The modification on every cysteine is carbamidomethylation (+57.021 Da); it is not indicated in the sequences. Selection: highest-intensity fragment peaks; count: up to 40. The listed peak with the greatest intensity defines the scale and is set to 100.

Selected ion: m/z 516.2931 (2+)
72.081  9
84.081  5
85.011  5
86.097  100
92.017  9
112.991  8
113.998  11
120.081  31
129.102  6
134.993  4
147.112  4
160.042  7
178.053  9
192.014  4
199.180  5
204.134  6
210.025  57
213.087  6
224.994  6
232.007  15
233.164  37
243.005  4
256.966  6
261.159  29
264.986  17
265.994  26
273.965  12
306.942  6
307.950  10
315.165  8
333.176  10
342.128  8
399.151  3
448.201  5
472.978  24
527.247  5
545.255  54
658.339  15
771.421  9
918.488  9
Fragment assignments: 147.112 = y1; 204.134 = y2; 333.176 = y3; 448.201 = y4; 545.255 = y5; 658.339 = y6; 771.421 = y7; 918.488 = y8; 261.159 = b2; 129.102 = y1-H2O; 315.165 = y3-H2O; 527.247 = y5-H2O; 233.164 = a2; 213.087 = int(PD); 342.128 = int(PDE); 399.151 = int(PDEG); 84.081 = K-NH3 immonium; 86.097 = L/I immonium; 120.081 = F immonium
Sequence: IFILPDEGK 99%
Mods: none; Elemental formula: C49H78N10O14; Precursor error: +1.7 ppm; Matched intensity: 58%; Backbone bonds with an ion: 8 of 8; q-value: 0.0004; Protein match: Serpin A12 (SERPINA12, Q8IW75); Neutral mass: 1030.572 Da; Residues the ladder does not order: none

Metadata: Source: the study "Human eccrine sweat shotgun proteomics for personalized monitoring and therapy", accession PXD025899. Sample organism: Homo sapiens. Sample conditions: material: eccrine sweat; clinical group: healthy. Proteins were proteolysed with trypsin. Which instrument? Q Exactive Plus. Multiply charged fragments may be listed at their singly charged m/z, since the data were charge-deconvoluted.